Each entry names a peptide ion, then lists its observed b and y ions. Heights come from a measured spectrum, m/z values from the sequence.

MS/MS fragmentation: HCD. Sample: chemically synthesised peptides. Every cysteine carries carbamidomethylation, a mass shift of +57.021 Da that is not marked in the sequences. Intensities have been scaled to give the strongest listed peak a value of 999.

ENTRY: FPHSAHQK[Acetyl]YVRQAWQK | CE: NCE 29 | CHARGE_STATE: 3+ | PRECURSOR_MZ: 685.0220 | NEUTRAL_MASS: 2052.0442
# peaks
- 147.113 | 310 [y1]
- 245.128 | 138 [b2]
- 275.171 | 34 [y2]
- 382.187 | 103 [b3]
- 688.875 | 138 [y10^2]
- 757.405 | 276 [y11^2]
- 792.923 | 379 [y12^2]
- 796.908 | 172 [b13^2]
- 836.439 | 999 [y13^2]
- 889.947 | 241 [b14^2]
- 904.969 | 827 [y14^2]
- 953.495 | 103 [y15^2]
- 953.977 | 207 [b15^2]
- 1248.685 | 34 [y9]

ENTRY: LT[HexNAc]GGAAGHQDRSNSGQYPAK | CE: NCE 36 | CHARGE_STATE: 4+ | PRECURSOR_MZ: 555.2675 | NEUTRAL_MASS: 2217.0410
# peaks
- 147.113 | 250 [y1]
- 218.150 | 140 [y2]
- 315.203 | 969 [y3]
- 478.266 | 170 [y4]
- 496.571 | 50 [y13^3]
- 515.578 | 50 [y14^3]
- 539.257 | 50 [y15^3]
- 554.281 | 40 [y10^2]
- 562.936 | 40 [y16^3]
- 581.943 | 90 [y17^3]
- 600.951 | 280 [y18^3]
- 611.794 | 40 [y11^2]
- 675.823 | 110 [y12^2]
- 744.353 | 210 [y13^2]
- 750.378 | 30 [y7]
- 772.864 | 330 [y14^2]
- 808.382 | 470 [y15^2]
- 843.901 | 150 [y16^2]
- 872.411 | 140 [y17^2]
- 900.922 | 999 [y18^2]
- 951.453 | 340 [y9]
- 1107.554 | 110 [y10]

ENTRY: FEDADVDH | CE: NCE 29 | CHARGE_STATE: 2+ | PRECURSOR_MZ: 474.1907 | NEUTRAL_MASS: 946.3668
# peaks
- 156.077 | 549 [y1]
- 271.104 | 579 [y2]
- 277.118 | 350 [b2]
- 370.172 | 170 [y3]
- 392.145 | 100 [b3]
- 485.199 | 190 [y4]
- 556.236 | 240 [y5]
- 578.209 | 10 [b5]
- 671.263 | 999 [y6]
- 800.306 | 330 [y7]

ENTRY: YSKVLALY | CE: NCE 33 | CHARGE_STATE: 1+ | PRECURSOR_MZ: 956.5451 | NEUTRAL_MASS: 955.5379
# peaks
- 182.081 | 20 [y1]
- 251.103 | 80 [b2]
- 295.165 | 90 [y2]
- 379.198 | 440 [b3]
- 478.266 | 999 [b4]
- 578.355 | 20 [y5]
- 591.350 | 480 [b5]
- 662.387 | 599 [b6]
- 706.450 | 50 [y6]
- 775.471 | 420 [b7]
- 793.482 | 30 [y7]

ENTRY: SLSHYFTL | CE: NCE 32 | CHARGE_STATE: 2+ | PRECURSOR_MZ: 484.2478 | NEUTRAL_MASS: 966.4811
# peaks
- 132.102 | 999 [y1]
- 201.123 | 270 [b2]
- 233.150 | 639 [y2]
- 288.155 | 20 [b3]
- 380.218 | 30 [y3]
- 425.214 | 470 [b4]
- 588.278 | 749 [b5]
- 680.340 | 20 [y5]
- 735.346 | 539 [b6]
- 767.372 | 150 [y6]
- 836.394 | 170 [b7]

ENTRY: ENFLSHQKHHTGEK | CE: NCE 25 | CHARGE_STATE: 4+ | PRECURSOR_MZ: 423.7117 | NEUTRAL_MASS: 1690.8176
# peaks
- 147.113 | 90 [y1]
- 244.093 | 20 [b2]
- 286.145 | 120 [y5^2]
- 333.177 | 40 [y3]
- 354.675 | 80 [y6^2]
- 367.856 | 100 [y9^3]
- 396.867 | 999 [y10^3]
- 418.722 | 40 [y7^2]
- 434.225 | 50 [y4]
- 434.562 | 539 [y11^3]
- 482.752 | 50 [y8^2]
- 483.585 | 559 [y12^3]
- 504.245 | 50 [b4]
- 515.911 | 90 [b13^3]
- 521.599 | 110 [y13^3]
- 551.281 | 60 [y9^2]
- 571.283 | 40 [y5]
- 594.797 | 180 [y10^2]
- 651.339 | 40 [y11^2]
- 708.342 | 10 [y6]
- 708.842 | 10 [b12^2]

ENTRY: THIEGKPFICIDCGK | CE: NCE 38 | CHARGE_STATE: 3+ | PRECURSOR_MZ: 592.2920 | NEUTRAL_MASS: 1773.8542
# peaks
- 147.113 | 110 [y1]
- 204.134 | 150 [y2]
- 239.114 | 999 [b2]
- 352.198 | 250 [b3]
- 364.165 | 460 [y3]
- 382.208 | 20 [b7^2]
- 455.743 | 20 [b8^2]
- 479.192 | 300 [y4]
- 481.241 | 60 [b4]
- 512.285 | 20 [b9^2]
- 538.262 | 30 [b5]
- 555.260 | 70 [y9^2]
- 592.276 | 200 [y5]
- 619.307 | 20 [y10^2]
- 647.818 | 10 [y11^2]
- 666.357 | 40 [b6]
- 752.307 | 400 [y6]
- 768.881 | 10 [y13^2]
- 865.391 | 200 [y7]
- 1012.459 | 100 [y8]
- 1109.512 | 290 [y9]
- 1294.628 | 20 [y11]

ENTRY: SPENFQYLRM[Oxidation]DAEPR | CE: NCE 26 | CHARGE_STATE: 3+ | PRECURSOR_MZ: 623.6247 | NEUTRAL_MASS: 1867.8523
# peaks
- 175.119 | 21 [y1]
- 185.092 | 468 [b2]
- 272.172 | 999 [y2]
- 314.135 | 255 [b3]
- 428.178 | 149 [b4]
- 445.711 | 234 [y7^2]
- 472.251 | 191 [y4]
- 502.253 | 191 [y8^2]
- 568.280 | 64 [b9^2]
- 575.246 | 106 [b5]
- 583.785 | 489 [y9^2]
- 587.278 | 43 [y5]
- 647.814 | 616 [y10^2]
- 699.311 | 85 [b11^2]
- 703.305 | 43 [b6]
- 721.348 | 553 [y11^2]
- 734.314 | 43 [y6]
- 734.830 | 43 [b12^2]
- 778.370 | 850 [y12^2]
- 799.351 | 213 [b13^2]
- 842.891 | 872 [y13^2]
- 891.417 | 64 [y14^2]

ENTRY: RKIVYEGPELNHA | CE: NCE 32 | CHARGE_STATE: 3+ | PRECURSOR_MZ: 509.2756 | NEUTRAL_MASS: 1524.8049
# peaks
- 227.114 | 481 [y2]
- 249.182 | 84 [b4^2]
- 285.203 | 72 [b2]
- 330.713 | 108 [b5^2]
- 340.672 | 999 [y6^2]
- 341.157 | 470 [y3]
- 369.182 | 361 [y7^2]
- 395.235 | 217 [b6^2]
- 398.287 | 229 [b3]
- 423.745 | 180 [b7^2]
- 454.241 | 505 [y4]
- 472.272 | 84 [b8^2]
- 497.356 | 530 [b4]
- 515.235 | 24 [y9^2]
- 536.793 | 144 [b9^2]
- 583.283 | 505 [y5]
- 593.335 | 84 [b10^2]
- 650.356 | 108 [b11^2]
- 660.419 | 325 [b5]
- 680.336 | 626 [y6]
- 737.358 | 915 [y7]
- 789.462 | 518 [b6]
- 846.483 | 530 [b7]
- 866.400 | 241 [y8]
- 1029.464 | 84 [y9]
- 1072.579 | 48 [b9]

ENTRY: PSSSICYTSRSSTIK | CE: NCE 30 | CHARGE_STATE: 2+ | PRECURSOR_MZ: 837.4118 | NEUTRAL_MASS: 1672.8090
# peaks
- 147.113 | 350 [y1]
- 185.092 | 200 [b2]
- 260.197 | 270 [y2]
- 272.124 | 60 [b3]
- 359.156 | 240 [b4]
- 361.245 | 60 [y3]
- 472.240 | 80 [b5]
- 570.261 | 50 [b10^2]
- 657.293 | 70 [b12^2]
- 701.853 | 150 [y12^2]
- 707.817 | 290 [b13^2]
- 745.369 | 659 [y13^2]
- 764.359 | 240 [b14^2]
- 778.442 | 210 [y7]
- 788.885 | 529 [y14^2]
- 879.489 | 380 [y8]
- 1042.553 | 440 [y9]
- 1202.583 | 999 [y10]
- 1313.579 | 60 [b12]
- 1315.667 | 200 [y11]
- 1402.699 | 150 [y12]
- 1414.627 | 210 [b13]
- 1489.732 | 80 [y13]
- 1527.711 | 170 [b14]
- 1576.764 | 60 [y14]